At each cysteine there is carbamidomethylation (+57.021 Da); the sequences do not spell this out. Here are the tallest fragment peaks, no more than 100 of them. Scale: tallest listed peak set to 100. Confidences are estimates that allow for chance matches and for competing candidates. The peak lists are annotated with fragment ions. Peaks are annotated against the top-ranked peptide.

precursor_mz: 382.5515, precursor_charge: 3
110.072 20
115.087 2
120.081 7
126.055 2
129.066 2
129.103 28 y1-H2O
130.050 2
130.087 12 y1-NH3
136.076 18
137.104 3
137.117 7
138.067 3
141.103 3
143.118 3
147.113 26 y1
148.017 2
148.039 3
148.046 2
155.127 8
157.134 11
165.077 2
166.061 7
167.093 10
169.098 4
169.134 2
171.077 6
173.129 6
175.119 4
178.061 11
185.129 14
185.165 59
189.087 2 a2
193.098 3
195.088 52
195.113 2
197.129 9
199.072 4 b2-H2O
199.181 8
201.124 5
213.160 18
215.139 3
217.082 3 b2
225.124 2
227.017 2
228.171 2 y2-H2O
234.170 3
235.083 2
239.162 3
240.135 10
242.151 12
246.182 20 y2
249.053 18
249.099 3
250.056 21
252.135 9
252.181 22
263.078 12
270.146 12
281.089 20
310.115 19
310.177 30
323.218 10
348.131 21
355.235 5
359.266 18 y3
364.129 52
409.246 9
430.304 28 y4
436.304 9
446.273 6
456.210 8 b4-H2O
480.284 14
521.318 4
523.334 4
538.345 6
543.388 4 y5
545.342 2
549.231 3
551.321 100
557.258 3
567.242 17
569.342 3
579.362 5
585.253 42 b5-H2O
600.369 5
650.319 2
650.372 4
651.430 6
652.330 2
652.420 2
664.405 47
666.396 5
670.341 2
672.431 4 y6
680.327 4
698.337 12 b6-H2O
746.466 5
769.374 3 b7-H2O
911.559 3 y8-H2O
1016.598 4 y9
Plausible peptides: {"ESEKELALVK": "99%"}
Calculated monoisotopic mass: 1144.6340 Da
Backbone bonds with an ion: 8 of 9
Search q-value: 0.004
Source protein: Cation-dependent mannose-6-phosphate receptor (M6PR, P20645)
Species: Homo sapiens
Observed mass: 1144.633 Da
Order taken from the database: E3-K4

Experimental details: Sample organism: Homo sapiens. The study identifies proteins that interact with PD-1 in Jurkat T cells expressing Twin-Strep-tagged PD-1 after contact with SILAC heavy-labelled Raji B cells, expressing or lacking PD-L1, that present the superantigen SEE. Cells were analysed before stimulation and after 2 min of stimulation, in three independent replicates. Recorded for this sample: strain: Jurkat T cells with heavy-labelled Raji B cells; material: PD-1-OST affinity-purified complexes from cell lysate; extract: Strep-Tactin affinity purification. Digestion: trypsin. The instrument used was Orbitrap Fusion Lumos. These are deconvoluted peaks, so an ion of higher charge, the precursor included, can appear at its 1+ m/z.